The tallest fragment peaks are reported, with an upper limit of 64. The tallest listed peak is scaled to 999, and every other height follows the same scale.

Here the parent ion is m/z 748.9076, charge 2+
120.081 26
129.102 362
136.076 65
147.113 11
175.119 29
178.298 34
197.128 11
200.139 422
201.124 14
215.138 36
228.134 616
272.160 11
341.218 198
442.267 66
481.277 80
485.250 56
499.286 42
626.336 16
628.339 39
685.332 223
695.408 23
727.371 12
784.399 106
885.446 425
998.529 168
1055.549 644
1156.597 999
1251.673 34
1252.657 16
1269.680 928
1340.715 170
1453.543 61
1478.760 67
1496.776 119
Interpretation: (cam)-VALTGLTVAEYFR
ID confidence: likely, 80%
Matched peaks: y1 +R at 175.119; y3 +YF at 485.250; y5 +AE at 685.332; y6 +V at 784.399; y7 +T at 885.446; y8 +L at 998.529; y9 +G at 1055.549; y10 +T at 1156.597; y11 +L at 1269.680; y12 +A at 1340.715; b2 +(cam)-VA at 228.134; b3 +L at 341.218; b4 +T at 442.267; b5 +G at 499.286; y11-H2O at 1251.673; y11-NH3 at 1252.657; y11-H2O++ at 626.336; b5-H2O at 481.277; b7-H2O at 695.408; a1 at 129.102; a2 at 200.139; internal LT-H2O at 197.128; internal TV at 201.124; internal LT at 215.138; internal LTG at 272.160; imm. F at 120.081; imm. Y at 136.076

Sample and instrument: This one is from Homo sapiens. Experimental condition: strain: Jurkat T cells with Raji B cells; material: cell lysate; extract: Strep-Tactin affinity purification of PD-1 complexes. Proteolysis: trypsin. For these measurements the instrument was Orbitrap Fusion Lumos. These are deconvoluted peaks, so an ion of higher charge, the precursor included, can appear at its 1+ m/z.